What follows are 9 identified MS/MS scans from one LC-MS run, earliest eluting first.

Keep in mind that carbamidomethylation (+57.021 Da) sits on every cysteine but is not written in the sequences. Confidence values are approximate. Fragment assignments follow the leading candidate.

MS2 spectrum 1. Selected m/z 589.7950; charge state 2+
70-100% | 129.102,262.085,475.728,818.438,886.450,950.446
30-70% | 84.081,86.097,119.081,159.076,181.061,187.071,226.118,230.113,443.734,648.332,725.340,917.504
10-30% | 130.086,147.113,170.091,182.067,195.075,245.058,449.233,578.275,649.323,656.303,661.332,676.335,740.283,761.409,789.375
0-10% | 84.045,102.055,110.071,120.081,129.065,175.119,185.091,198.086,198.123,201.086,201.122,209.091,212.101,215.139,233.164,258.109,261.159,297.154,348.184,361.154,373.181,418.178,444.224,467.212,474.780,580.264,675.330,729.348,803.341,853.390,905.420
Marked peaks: 147.11 y1 | 348.18 y4 | 449.23 y5 | 648.33 y7 | 761.41 y8 | 818.44 y9 | 917.50 y10 | 262.09 b2 | 361.15 b3 | 418.18 b4 | 129.10 y1-H2O | 130.09 y1-NH3 | 198.09 b2-CH4SO | 245.06 b2-NH3 | 297.15 b3-CH4SO | 84.05 imm. Q-NH3 | 84.08 imm. K-NH3 | 86.10 imm. L/I
Assignment: NM[Oxidation]VGIAQTGSGK - almost certain, 99%

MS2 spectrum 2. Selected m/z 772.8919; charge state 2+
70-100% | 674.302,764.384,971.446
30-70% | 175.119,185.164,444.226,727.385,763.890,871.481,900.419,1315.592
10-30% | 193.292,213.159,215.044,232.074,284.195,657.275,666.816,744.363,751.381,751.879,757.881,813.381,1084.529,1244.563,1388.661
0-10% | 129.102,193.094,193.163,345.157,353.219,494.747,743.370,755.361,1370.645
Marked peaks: 175.12 y1 | 674.30 y6 | 666.82 y12 2+ | 213.16 b2 | 284.20 b3 | 444.23 b4 | 871.48 b8 | 657.28 y6-NH3 | 813.38 y7-NH3 | 971.45 y9-NH3 | 1084.53 y10-NH3 | 1244.56 y11-NH3 | 1315.59 y12-NH3 | 185.16 a2 | 763.89 precursor-H2O 2+ | 764.38 precursor-NH3 2+ | 232.07 internal-AC | 345.16 internal-LAC
Assignment: VLACIASRPGQCGR - highly likely, 90%

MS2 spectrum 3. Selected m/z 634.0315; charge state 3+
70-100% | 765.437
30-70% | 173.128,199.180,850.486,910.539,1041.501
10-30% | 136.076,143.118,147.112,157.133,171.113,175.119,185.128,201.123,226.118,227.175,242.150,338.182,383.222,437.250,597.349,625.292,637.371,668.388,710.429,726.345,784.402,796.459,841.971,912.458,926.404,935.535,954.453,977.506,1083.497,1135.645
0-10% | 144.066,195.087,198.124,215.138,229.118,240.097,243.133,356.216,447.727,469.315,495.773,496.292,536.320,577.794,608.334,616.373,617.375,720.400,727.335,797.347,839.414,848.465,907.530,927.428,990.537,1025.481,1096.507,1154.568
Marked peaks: 175.12 y1 | 496.29 y4 | 597.35 y5 | 668.39 y6 | 765.44 y7 | 383.22 y7 2+ | 990.54 y9 | 495.77 y9 2+ | 850.49 y15 2+ | 201.12 b2 | 910.54 b8 | 1135.65 b10 | 841.97 y15-NH3 2+ | 608.33 b11-NH3 2+ | 173.13 a2
Assignment: SITIRPLEPQPATHLAR - highly likely, 90%
Further peaks fit a co-eluting peptide: ILEQM[Oxidation]TVVYR/2 at m/z 634.34, with 227.18 b2 | 338.18 y2 | 356.22 b3 | 437.25 y3 | 536.32 y4 | 637.37 y5 | 784.40 y6 | 912.46 y7 | 1041.50 y8

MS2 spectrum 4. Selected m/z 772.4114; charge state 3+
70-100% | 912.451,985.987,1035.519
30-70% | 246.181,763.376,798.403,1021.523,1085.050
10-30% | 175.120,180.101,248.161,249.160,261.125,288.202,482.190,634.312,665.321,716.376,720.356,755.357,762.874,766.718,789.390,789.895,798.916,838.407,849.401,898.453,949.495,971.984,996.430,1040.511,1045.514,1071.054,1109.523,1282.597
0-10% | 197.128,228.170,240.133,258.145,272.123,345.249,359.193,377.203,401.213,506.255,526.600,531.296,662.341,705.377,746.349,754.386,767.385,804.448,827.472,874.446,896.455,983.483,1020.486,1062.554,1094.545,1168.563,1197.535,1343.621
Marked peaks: 246.18 y2 | 345.25 y3 | 506.26 b8 2+ | 634.31 b10 2+ | 798.40 b14 2+ | 912.45 b16 2+ | 985.99 b17 2+ | 1035.52 b18 2+ | 1085.05 b19 2+ | 228.17 y2-H2O | 896.46 y16-NH3 2+ | 1071.05 y19-H2O 2+ | 789.39 b14-H2O 2+ | 789.90 b14-NH3 2+ | 838.41 b15-NH3 2+
Assignment: RRGHVFEEQQVAGTPMFVVK - highly likely, 90%
Further peaks fit a co-eluting peptide: TTSFLM[Oxidation]EPTM[Oxidation]VEK/2 at m/z 773.36, with 720.36 y6 | 849.40 y7 | 996.43 y8 | 1109.52 y9 | 1343.62 y11

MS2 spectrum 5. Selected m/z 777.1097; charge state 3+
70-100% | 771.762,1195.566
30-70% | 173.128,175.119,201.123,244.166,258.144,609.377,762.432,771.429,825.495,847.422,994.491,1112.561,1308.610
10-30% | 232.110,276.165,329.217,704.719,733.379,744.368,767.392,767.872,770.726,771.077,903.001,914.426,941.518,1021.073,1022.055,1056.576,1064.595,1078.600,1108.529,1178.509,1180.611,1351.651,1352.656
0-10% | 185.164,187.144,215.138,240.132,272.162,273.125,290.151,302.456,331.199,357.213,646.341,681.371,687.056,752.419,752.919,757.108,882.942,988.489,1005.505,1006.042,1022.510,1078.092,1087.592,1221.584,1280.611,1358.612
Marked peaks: 175.12 y1 | 1112.56 y9 | 903.00 y15 2+ | 201.12 b2 | 272.16 b3 | 609.38 b11 2+ | 825.50 b15 2+ | 1078.09 b19 2+ | 1021.07 y17-NH3 2+ | 1056.58 y18-NH3 2+ | 173.13 a2 | 244.17 a3 | 771.43 precursor-NH3 3+ | 771.76 precursor-NH3 3+ 13C
Assignment: TVAPRPVNLLRPVVHCPTFR - highly likely, 90%

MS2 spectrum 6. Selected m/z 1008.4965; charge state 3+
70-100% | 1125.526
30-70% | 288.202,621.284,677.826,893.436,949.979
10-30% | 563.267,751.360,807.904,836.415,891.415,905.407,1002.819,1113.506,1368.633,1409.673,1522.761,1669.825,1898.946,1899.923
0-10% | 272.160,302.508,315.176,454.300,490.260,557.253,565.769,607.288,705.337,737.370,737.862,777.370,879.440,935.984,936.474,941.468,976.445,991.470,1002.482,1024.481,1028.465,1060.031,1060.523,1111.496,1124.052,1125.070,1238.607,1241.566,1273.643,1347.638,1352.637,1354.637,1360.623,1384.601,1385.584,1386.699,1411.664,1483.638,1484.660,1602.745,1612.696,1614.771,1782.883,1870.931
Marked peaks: 288.20 y2 | 490.26 y4 | 777.37 y7 | 891.42 y8 | 1028.47 y9 | 1125.53 y10 | 563.27 y10 2+ | 1238.61 y11 | 1352.64 y12 | 1409.67 y13 | 705.34 y13 2+ | 1522.76 y14 | 1669.83 y15 | 1782.88 y16 | 1060.03 y19 2+ | 315.18 b3 | 905.41 b9 | 976.45 b10 | 1113.51 b11 | 557.25 b11 2+ | 1241.57 b12 | 621.28 b12 2+ | 1354.64 b13 | 677.83 b13 2+ | 751.36 b14 2+ | 807.90 b15 2+ | 836.42 b16 2+ | 893.44 b17 2+ | 1898.95 b18 | 949.98 b18 2+ | 1124.05 b21 2+ | 1368.63 b26 2+ | 941.47 b18-NH3 2+ | 1002.48 precursor-H2O 3+ | 1002.82 precursor-NH3 3+
Assignment: TGRPGGYTDAHQLFLGNLPHNASESDLR - almost certain, 99%

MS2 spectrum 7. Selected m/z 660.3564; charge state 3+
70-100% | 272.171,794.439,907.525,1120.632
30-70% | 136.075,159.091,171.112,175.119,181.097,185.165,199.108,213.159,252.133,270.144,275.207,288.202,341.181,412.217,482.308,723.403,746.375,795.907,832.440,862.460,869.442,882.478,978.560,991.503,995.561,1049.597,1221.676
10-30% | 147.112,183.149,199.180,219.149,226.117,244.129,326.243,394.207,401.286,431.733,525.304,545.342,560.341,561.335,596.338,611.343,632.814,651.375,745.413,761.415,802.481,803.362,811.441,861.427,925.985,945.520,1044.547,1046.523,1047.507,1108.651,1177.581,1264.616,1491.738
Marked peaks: 175.12 y1 | 288.20 y2 | 761.42 y6 | 862.46 y7 | 431.73 y7 2+ | 991.50 y8 | 1177.58 y9 | 1264.62 y10 | 632.81 y10 2+ | 1491.74 y13 | 746.38 y13 2+ | 795.91 y14 2+ | 869.44 y15 2+ | 925.99 y16 2+ | 545.34 b5 | 802.48 b8 | 159.09 imm. W
Assignment: KLFVGGLSWETTDKELR - almost certain, 99%
Further peaks fit a co-eluting peptide: LVIIANNTPPLR/2 at m/z 660.90, with 213.16 b2 | 326.24 b3 | 482.31 y4 | 811.44 y7 | 882.48 y8 | 995.56 y9 | 1108.65 y10

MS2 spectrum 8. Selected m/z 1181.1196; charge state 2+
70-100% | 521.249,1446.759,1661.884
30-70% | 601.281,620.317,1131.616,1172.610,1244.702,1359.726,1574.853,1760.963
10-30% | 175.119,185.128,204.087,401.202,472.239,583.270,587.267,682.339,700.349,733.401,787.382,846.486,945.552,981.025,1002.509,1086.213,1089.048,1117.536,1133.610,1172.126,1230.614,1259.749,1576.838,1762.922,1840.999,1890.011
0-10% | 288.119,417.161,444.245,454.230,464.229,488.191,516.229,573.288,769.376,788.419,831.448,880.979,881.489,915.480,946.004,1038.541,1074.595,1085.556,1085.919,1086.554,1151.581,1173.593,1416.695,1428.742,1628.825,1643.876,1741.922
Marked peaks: 175.12 y1 | 464.23 y4 | 521.25 y5 | 620.32 y6 | 733.40 y7 | 846.49 y8 | 945.55 y9 | 1074.60 y10 | 1131.62 y11 | 1244.70 y12 | 1359.73 y13 | 1446.76 y14 | 1574.85 y15 | 1661.88 y16 | 831.45 y16 2+ | 1760.96 y17 | 880.98 y17 2+ | 1890.01 y18 | 981.03 y19 2+ | 1038.54 y20 2+ | 1089.05 y21 2+ | 185.13 b2 | 401.20 b4 | 472.24 b5 | 601.28 b6 | 700.35 b7 | 787.38 b8 | 915.48 b9 | 1002.51 b10 | 1117.54 b11 | 1230.61 b12 | 1416.70 b14 | 1628.83 b16 | 1741.92 b17 | 1841.00 b18 | 1428.74 y14-H2O | 1643.88 y16-H2O | 454.23 b5-H2O | 583.27 b6-H2O | 682.34 b7-H2O | 769.38 b8-H2O | 1085.56 b22-NH3 2+ | 444.25 a5 | 573.29 a6 | 1172.61 precursor-NH3 2+ | 288.12 internal-TDA | 417.16 internal-TDAE
Assignment: ALTDAEVSKSDIGEVLLVGGMTR - almost certain, 99%

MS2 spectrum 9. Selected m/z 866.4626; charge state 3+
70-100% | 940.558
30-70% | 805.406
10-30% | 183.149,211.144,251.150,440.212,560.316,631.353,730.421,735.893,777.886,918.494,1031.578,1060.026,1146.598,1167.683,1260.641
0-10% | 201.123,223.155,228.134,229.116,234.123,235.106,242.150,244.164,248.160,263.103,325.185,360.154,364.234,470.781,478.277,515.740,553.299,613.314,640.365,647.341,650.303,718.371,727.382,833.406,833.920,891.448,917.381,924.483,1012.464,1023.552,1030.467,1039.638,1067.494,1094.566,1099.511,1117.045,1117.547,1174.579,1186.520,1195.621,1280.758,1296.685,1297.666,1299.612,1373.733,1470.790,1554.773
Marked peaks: 560.32 y5 | 631.35 y6 | 730.42 y7 | 940.56 y9 | 470.78 y9 2+ | 1039.64 y10 | 1167.68 y11 | 1280.76 y12 | 917.38 b8 | 1030.47 b9 | 1012.46 b9-H2O | 1186.52 b11-H2O | 1299.61 b12-H2O | 228.13 internal-VAG | 325.19 internal-QVP
Assignment: TSIQDQDELSSLLQVPLVAGTINR - highly likely, 90%
Further peaks fit a co-eluting peptide: DFPINDLLSATELER/2 at m/z 866.94, with 263.10 b2 | 360.15 b3 | 718.37 y6 | 805.41 y7 | 918.49 y8 | 1031.58 y9 | 1146.60 y10 | 1260.64 y11 | 1373.73 y12

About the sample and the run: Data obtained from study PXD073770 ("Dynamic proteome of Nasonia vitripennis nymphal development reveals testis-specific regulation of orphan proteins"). Biological source: Nasonia vitripennis. The peptides come from proteins digested with trypsin. Instrument for these spectra: Q Exactive HF.